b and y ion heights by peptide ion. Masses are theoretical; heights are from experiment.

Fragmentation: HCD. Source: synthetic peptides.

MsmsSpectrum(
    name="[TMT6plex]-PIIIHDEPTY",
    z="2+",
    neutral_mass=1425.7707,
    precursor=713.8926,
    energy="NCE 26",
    x=np.array([182.081, 283.129, 380.182, 402.271, 440.307, 459.784, 509.224, 524.305, 553.391, 572.832, 623.356, 666.475, 761.310, 803.534, 874.394, 918.561, 1047.604]),
    y=np.array([2, 10, 65, 6, 5, 27, 4, 71, 18, 31, 29, 36, 9, 21, 2, 31, 100]),
    annotation=["y1+", "y2+", "y3+", "b5++", "b2+", "b6++", "y4+", "b7++", "b3+", "b8++", "b9++", "b4+", "y6+", "b5+", "y7+", "b6+", "b7+"]
)

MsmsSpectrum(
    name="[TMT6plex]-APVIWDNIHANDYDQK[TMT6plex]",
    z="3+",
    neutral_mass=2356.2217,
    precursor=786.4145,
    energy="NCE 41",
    x=np.array([301.207, 376.276, 398.260, 497.328, 504.334, 610.299, 610.413, 619.361, 638.356, 782.425, 796.492, 897.452, 911.519, 1011.494, 1025.562, 1082.532, 1138.646, 1219.590]),
    y=np.array([64, 33, 11, 73, 63, 5, 100, 17, 2, 27, 10, 10, 45, 16, 48, 20, 10, 6]),
    annotation=["b1+", "y1+", "b2+", "b3+", "y2+", "y8++", "b4+", "y3+", "b9++", "y4+", "b5+", "y5+", "b6+", "y6+", "b7+", "y7+", "b8+", "y8+"]
)

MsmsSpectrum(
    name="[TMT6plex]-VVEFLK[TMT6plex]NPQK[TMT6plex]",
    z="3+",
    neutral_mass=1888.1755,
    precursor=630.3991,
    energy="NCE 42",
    x=np.array([301.197, 329.239, 376.276, 428.307, 504.334, 536.848, 557.350, 587.884, 593.390, 601.387, 644.905, 666.924, 693.431, 704.418, 715.430, 731.445, 757.461, 780.979, 817.502, 1072.688, 1174.760, 1185.772, 1288.803, 1332.840]),
    y=np.array([5, 94, 68, 36, 15, 11, 55, 19, 7, 100, 21, 11, 1, 35, 32, 8, 4, 13, 19, 4, 2, 2, 3, 1]),
    annotation=["y3++", "b1+", "y1+", "b2+", "y2+", "y5++", "b3+", "b6++", "y6++", "y3+", "b7++", "y7++", "b8++", "b4+", "y4+", "y8++", "b9++", "y9++", "b5+", "y5+", "b6+", "y6+", "b7+", "y7+"]
)

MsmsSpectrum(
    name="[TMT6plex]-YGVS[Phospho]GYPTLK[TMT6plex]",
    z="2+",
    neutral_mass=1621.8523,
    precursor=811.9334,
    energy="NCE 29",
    x=np.array([376.276, 393.234, 450.255, 489.360, 549.323, 590.407, 687.460, 716.322, 850.524, 907.545, 936.407, 1074.543, 1230.633]),
    y=np.array([52, 36, 24, 17, 30, 4, 100, 2, 8, 33, 13, 3, 2]),
    annotation=["y1+", "b1+", "b2+", "y2+", "b3+", "y3+", "y4+", "b4+", "y5+", "y6+", "b6+", "y7+", "y9+"]
)

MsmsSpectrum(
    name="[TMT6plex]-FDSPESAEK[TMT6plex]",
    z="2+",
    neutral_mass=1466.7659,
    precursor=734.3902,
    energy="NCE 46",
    x=np.array([332.197, 376.276, 377.239, 492.266, 505.318, 576.355, 579.298, 663.387, 676.350, 792.430, 805.393, 889.483, 892.425, 963.462, 976.515, 1091.542]),
    y=np.array([2, 32, 24, 100, 12, 9, 19, 12, 2, 3, 11, 7, 8, 2, 3, 1]),
    annotation=["y4++", "y1+", "b1+", "b2+", "y2+", "y3+", "b3+", "y4+", "b4+", "y5+", "b5+", "y6+", "b6+", "b7+", "y7+", "y8+"]
)

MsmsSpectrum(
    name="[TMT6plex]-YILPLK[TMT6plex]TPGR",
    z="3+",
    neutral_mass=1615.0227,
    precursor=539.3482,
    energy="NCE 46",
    x=np.array([175.119, 232.140, 329.193, 393.234, 430.241, 450.795, 499.321, 506.318, 555.863, 593.902, 612.406, 619.402, 644.426, 716.454, 721.463, 787.499, 829.539, 900.583, 997.636, 1110.720, 1223.804]),
    y=np.array([41, 3, 35, 100, 10, 2, 26, 87, 7, 8, 2, 59, 2, 3, 2, 5, 5, 5, 36, 8, 3]),
    annotation=["y1+", "y2+", "y3+", "b1+", "y4+", "y6++", "y7++", "b2+", "y8++", "b6++", "y9++", "b3+", "b7++", "b4+", "b9++", "y5+", "b5+", "y6+", "y7+", "y8+", "y9+"]
)

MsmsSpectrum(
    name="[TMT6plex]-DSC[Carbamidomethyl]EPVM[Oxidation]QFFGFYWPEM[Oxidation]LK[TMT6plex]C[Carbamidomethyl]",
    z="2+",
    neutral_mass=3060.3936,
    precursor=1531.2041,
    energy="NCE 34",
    x=np.array([345.197, 432.229, 536.306, 592.260, 649.390, 721.302, 796.426, 818.355, 917.424, 1022.521, 1064.459, 1192.518, 1208.600, 1339.586, 1371.664, 1486.654, 1543.676, 1575.754, 1690.744, 1853.808]),
    y=np.array([35, 10, 39, 21, 19, 100, 9, 20, 50, 66, 15, 14, 15, 12, 8, 8, 5, 8, 5, 5]),
    annotation=["b1+", "b2+", "y2+", "b3+", "y3+", "b4+", "y4+", "b5+", "b6+", "y6+", "b7+", "b8+", "y7+", "b9+", "y8+", "b10+", "b11+", "y10+", "b12+", "b13+"]
)

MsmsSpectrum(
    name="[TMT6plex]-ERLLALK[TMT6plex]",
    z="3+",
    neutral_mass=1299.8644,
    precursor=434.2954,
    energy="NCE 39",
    x=np.array([245.184, 258.161, 314.703, 359.213, 371.245, 376.276, 406.763, 463.305, 471.837, 489.360, 515.314, 560.397, 628.398, 673.481, 741.482, 786.565, 812.519, 925.603]),
    y=np.array([2, 62, 10, 17, 14, 100, 17, 9, 11, 78, 6, 75, 4, 22, 8, 9, 13, 7]),
    annotation=["y2++", "b2++", "b3++", "b1+", "b4++", "y1+", "b5++", "b6++", "y6++", "y2+", "b2+", "y3+", "b3+", "y4+", "b4+", "y5+", "b5+", "b6+"]
)

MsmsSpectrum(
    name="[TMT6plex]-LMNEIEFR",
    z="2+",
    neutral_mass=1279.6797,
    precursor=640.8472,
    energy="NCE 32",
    x=np.array([175.119, 322.187, 343.254, 451.230, 474.295, 564.314, 588.338, 693.357, 717.380, 807.400, 830.464, 938.440, 959.507, 1106.575]),
    y=np.array([30, 97, 20, 3, 8, 19, 9, 3, 44, 9, 28, 25, 100, 14]),
    annotation=["y1+", "y2+", "b1+", "y3+", "b2+", "y4+", "b3+", "y5+", "b4+", "y6+", "b5+", "y7+", "b6+", "b7+"]
)

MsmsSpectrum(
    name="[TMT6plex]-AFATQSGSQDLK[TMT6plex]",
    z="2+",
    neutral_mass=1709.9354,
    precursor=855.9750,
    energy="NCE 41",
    x=np.array([301.207, 376.276, 448.276, 489.360, 519.313, 604.387, 620.361, 732.445, 748.419, 819.477, 835.451, 876.499, 892.473, 963.531, 979.505, 1091.589, 1107.563, 1192.637, 1222.590, 1263.674, 1335.674, 1410.743]),
    y=np.array([100, 55, 78, 78, 53, 15, 28, 7, 18, 7, 9, 12, 6, 14, 5, 4, 2, 4, 10, 2, 1, 2]),
    annotation=["b1+", "y1+", "b2+", "y2+", "b3+", "y3+", "b4+", "y4+", "b5+", "y5+", "b6+", "y6+", "b7+", "y7+", "b8+", "y8+", "b9+", "y9+", "b10+", "y10+", "b11+", "y11+"]
)

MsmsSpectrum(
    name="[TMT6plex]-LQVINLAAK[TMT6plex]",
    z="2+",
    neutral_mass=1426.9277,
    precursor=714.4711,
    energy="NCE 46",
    x=np.array([343.254, 376.276, 447.313, 471.313, 518.350, 570.381, 631.434, 683.465, 745.477, 797.508, 858.561, 910.592, 957.629, 981.629]),
    y=np.array([61, 29, 18, 100, 17, 38, 6, 17, 8, 22, 3, 5, 1, 2]),
    annotation=["b1+", "y1+", "y2+", "b2+", "y3+", "b3+", "y4+", "b4+", "y5+", "b5+", "y6+", "b6+", "y7+", "b7+"]
)